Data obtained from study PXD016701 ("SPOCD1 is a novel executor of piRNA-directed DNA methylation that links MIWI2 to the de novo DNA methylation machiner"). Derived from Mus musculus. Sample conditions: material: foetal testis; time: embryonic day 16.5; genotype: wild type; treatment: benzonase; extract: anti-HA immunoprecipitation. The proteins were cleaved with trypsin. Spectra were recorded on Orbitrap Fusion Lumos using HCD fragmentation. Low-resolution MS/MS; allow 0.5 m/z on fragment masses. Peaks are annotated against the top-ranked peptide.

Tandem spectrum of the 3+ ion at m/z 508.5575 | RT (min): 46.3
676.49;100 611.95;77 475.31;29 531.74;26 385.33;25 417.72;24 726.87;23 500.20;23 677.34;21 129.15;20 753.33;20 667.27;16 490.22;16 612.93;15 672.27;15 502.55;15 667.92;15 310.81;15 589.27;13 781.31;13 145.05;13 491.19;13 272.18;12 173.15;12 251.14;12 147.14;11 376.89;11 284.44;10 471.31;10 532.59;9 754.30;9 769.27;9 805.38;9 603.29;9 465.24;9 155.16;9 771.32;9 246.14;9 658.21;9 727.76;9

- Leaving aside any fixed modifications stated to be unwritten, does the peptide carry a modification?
  Yes, this peptide has carbamidomethylation on C4 and carbamidomethylation on C10.

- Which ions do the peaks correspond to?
  y4(2+)	310.81
y6(2+)	417.72
y7(2+)	475.31
y8(2+)	531.74
y9(2+)	611.95
y10(2+)	676.49
y11(2+)	726.87
b2	173.15
b2-18	155.16
b6-18	672.27
a2	145.05

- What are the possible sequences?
  ATEC(cam)LDVDEC(cam)RR (confidence 0.99)

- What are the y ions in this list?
  y4, y6, y7, y8, y9, y10 and y11.